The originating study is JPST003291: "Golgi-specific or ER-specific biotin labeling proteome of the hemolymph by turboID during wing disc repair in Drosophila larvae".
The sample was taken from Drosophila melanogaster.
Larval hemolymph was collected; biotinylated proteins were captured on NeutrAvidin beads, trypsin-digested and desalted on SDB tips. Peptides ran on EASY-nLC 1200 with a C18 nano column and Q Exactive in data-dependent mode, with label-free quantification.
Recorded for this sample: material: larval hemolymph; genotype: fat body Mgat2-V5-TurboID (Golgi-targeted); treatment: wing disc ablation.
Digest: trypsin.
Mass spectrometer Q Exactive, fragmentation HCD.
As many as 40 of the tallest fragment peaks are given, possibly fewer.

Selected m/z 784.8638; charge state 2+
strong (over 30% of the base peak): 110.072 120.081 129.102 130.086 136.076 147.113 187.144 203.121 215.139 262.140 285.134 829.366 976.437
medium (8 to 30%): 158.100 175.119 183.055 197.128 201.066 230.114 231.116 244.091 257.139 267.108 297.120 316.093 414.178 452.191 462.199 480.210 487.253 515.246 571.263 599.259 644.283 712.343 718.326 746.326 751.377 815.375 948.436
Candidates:
- MVFHEGQFLW[+31.9898]DK (prob. 90%)
PTMs: dioxidation on W10
Chemical formula: C73H101N17O20S
Calculated mass: 1567.7129 Da
Precursor mass error: +0.1 ppm
Intensity explained: 63%
Bond coverage: 8 of 11
From protein: Larval serum protein 1 alpha chain (Lsp1alpha, P11995)
Neutral mass: 1567.713 Da
Order taken from the database: M1-V2, F3-H4, G6-Q7
Labelled peaks: 110.072: H immonium, 120.081: F immonium, 203.121: a(2), 262.140: y(2), 285.134: internal FH, 147.113: y(1), 129.102: y(1)-H2O, 829.366: b(7), 976.437: b(8), 130.086: y(1)-NH3, 231.116: b(2), 414.178: internal FHE, 267.108: internal HE, 462.199: y(3)-H2O, 257.139: internal FH-CO, 515.246: b(4), 644.283: b(5), 487.253: a(4), 480.210: y(3), 452.191: internal HEGQ, 948.436: a(8)